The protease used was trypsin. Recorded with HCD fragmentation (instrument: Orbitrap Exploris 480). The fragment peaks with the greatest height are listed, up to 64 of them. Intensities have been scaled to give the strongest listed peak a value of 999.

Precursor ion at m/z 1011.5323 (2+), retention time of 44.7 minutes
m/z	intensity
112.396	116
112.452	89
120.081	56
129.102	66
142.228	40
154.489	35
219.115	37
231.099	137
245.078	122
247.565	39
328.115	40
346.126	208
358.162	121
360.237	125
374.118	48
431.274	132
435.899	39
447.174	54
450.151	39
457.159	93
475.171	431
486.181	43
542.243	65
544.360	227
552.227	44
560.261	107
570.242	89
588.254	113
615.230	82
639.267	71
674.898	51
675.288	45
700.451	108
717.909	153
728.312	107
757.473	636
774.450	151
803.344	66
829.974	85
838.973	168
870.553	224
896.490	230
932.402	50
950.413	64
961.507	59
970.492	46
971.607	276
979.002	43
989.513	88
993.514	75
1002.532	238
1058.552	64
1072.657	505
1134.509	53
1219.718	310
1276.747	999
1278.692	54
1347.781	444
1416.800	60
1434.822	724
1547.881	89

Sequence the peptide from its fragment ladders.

The precursor at m/z 1011.5323, charge 2+, has a neutral mass of 2021.050 Da.

y ions: C-terminus first, starting mass water plus a proton (19.018):
y? 360.237: +341.219 = a gap (residues unknown)
y? 431.274: +71.037 = A
y? 544.360: +113.086 = L/I
y? 700.451: +156.091 = a gap that may be R, or G + V (this step gives no order)
y? 757.473: +57.022 = G
y? 870.553: +113.080 = L/I
y? 971.607: +101.054 = T
y? 1072.657: +101.050 = T
y? 1219.718: +147.061 = F
y? 1276.747: +57.029 = G
y? 1347.781: +71.034 = A
y? 1434.822: +87.041 = S
Subtract the last y ion from the whole peptide (MH+): 587.24 = a gap (residues unknown)

The b ladder begins at 1.007 (a proton) and is read from the N-terminus:
b2 231.099: +230.092 = a gap that may be E + T, or M + V (this step gives no order)
b3 346.126: +115.027 = D
b4 475.171: +129.045 = E
b5 588.254: +113.083 = L/I
b6 675.288: +87.034 = S
b? 803.344: +128.056 = a gap that may be Q, or A + G (this step gives no order)
b? 950.413: +147.069 = F

Combined: (230.092 Da)DELSAGFTTLG(156.091 Da)LA(341.219 Da). These steps give only the mass of each gap. L stands for leucine or isoleucine, which have the same mass.

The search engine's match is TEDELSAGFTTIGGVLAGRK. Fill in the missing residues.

230.092: TE, 230.090 by calculation
156.091: GV, 156.090 by calculation
341.219: GRK, 341.218 by calculation
Whole peptide: calculated 2021.043 Da, measured 2021.050.

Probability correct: 99%
Fragment annotation:
| m/z | ion |
|---|---|
| 120.081 | imm(F) |
| 129.102 | y1-H2O |
| 231.099 | b2 |
| 245.078 | int. ED |
| 328.115 | b3-H2O |
| 346.126 | b3 |
| 358.162 | int. DEL |
| 360.237 | y3 |
| 431.274 | y4 |
| 447.174 | a4 |
| 457.159 | b4-H2O |
| 475.171 | b4 |
| 544.360 | y5 |
| 560.261 | a5 |
| 570.242 | b5-H2O |
| 588.254 | b5 |
| 675.288 | b6 |
| 700.451 | y7 |
| 717.909 | y15 2+ |
| 728.312 | b7-H2O |
| 757.473 | y8 |
| 774.450 | y16 2+ |
| 803.344 | b8 |
| 829.974 | y17-H2O 2+ |
| 838.973 | y17 2+ |
| 870.553 | y9 |
| 896.490 | y18 2+ |
| 932.402 | b9-H2O |
| 950.413 | b9 |
| 971.607 | y10 |
| 1002.532 | precursor-H2O 2+ |
| 1072.657 | y11 |
| 1134.509 | b11-H2O |
| 1219.718 | y12 |
| 1276.747 | y13 |
| 1347.781 | y14 |
| 1416.800 | y15-H2O |
| 1434.822 | y15 |
| 1547.881 | y16 |